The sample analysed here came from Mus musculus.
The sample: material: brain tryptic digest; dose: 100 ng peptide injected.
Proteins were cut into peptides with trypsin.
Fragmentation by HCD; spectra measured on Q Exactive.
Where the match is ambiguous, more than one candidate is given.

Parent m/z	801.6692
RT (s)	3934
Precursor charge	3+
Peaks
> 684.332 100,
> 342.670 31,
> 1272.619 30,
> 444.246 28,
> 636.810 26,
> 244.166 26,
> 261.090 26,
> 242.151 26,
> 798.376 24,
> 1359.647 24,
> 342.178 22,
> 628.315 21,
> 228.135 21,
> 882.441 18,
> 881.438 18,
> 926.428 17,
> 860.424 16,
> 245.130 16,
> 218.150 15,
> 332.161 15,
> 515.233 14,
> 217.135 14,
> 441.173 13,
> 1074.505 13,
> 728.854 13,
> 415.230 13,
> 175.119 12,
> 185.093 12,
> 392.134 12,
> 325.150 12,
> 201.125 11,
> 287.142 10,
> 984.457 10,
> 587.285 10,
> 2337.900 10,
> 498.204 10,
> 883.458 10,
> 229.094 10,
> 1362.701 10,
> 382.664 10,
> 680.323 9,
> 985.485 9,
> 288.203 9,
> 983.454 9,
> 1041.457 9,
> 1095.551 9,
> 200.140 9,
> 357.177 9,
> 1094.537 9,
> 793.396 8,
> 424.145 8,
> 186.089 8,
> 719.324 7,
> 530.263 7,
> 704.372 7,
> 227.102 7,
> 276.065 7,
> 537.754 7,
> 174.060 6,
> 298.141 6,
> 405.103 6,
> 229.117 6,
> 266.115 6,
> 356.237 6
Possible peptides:
1) [Acetyl]-MLNNLTDC[Carbamidomethyl]EDGDGGANPGDGNPK (confidence 99%)
PTMs: acetylation on the N-terminus and carbamidomethylation on C8
Calculated monoisotopic mass: 2401.9751 Da
Bonds covered: 12 of 22
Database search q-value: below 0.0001
Observed mass: 2401.986 Da
What each peak is: 174.060 = b1, 186.089 = GGA internal, 244.166 = y2, 287.142 = b2, 342.178 = LNN internal, 342.670 = y7++, 415.230 = y4, 441.173 = PGDGN internal, 498.204 = b4-NH3, 515.233 = b4, 530.263 = y5, 587.285 = y6, 628.315 = b5, 684.332 = y7, 798.376 = y8, 926.428 = y10, 983.454 = y11, 984.457 = y11 M+1